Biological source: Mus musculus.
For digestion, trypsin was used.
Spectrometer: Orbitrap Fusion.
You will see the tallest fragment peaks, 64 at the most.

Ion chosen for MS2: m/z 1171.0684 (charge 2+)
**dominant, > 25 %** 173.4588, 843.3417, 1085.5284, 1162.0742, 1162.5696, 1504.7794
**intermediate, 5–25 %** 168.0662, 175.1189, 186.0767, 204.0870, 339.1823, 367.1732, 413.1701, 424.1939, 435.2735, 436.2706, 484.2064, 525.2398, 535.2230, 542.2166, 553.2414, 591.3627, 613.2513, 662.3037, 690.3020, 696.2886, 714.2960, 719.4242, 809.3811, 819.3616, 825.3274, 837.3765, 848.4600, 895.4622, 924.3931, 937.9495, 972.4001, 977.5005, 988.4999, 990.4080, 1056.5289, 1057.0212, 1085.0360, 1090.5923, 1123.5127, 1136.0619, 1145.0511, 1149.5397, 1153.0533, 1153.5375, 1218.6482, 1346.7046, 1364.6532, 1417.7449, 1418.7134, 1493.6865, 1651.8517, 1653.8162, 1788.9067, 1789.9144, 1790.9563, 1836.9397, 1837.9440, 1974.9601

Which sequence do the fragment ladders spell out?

Precursor at m/z 1171.0684 and 2+, hence neutral mass 2340.122 Da.

y ladder from the C-terminus, baseline water + proton = 19.018:
y1 175.1189: +156.1011 = R
y3 435.2735: +260.1546 = a gap consistent with F + L/I
y? 591.3627: +156.0892 = a gap consistent with R, or G + V
y? 719.4242: +128.0615 = Q
y? 848.4600: +129.0358 = E
y? 977.5005: +129.0405 = E
y? 1090.5923: +113.0918 = L/I
y? 1218.6482: +128.0559 = Q
y? 1346.7046: +128.0564 = Q
y? 1417.7449: +71.0403 = A
y? 1504.7794: +87.0345 = S
y? 1651.8517: +147.0723 = F
y? 1788.9067: +137.0550 = H
y? 1974.9601: +186.0534 = a gap consistent with A + D, or E + G
From the final y ion to the full peptide (MH+): 366.17 = an open gap

b ions, from the N-terminus, starting at a proton (1.007):
b? 367.1732: +366.1659 = an open gap
b? 424.1939: +57.0207 = G
b? 553.2414: +129.0475 = E
b? 690.3020: +137.0606 = H
b? 837.3765: +147.0745 = F
b? 924.3931: +87.0166 = S
b? 1493.6865: +569.2934 = an open gap

Sequence with mass gaps: [366.1659 Da]GEHFSAQQLEEQ[156.0892 Da][260.1546 Da]R. Each L may be isoleucine.

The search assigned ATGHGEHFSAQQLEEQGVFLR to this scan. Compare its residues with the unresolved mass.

366.1659 = ATGH (calculated 366.165)
156.0892 = GV (calculated 156.090)
260.1546 = FL (calculated 260.152)
The whole peptide comes to 2340.125 Da, against 2340.122 measured.

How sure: 0.99
Assigned peaks:
y1	175.1189
a4	339.1823
b4	367.1732
b5	424.1939
y3	435.2735
y3 M+1	436.2706
a6	525.2398
b6-H2O	535.2230
b6	553.2414
y5	591.3627
a7	662.3037
b7	690.3020
y6	719.4242
a8	809.3811
b8-H2O	819.3616
b8	837.3765
y7	848.4600
b9	924.3931
y8	977.5005
y18++	1056.5289
y18++ M+1	1057.0212
y19++	1085.0360
y19++ M+1	1085.5284
y9	1090.5923
b11	1123.5127
p-H2O++	1162.0742
p-NH3++	1162.5696
y10	1218.6482
y11	1346.7046
b13	1364.6532
y12	1417.7449
b14	1493.6865
y13	1504.7794
y14	1651.8517
y15	1788.9067
y15 M+1	1789.9144
y17	1974.9601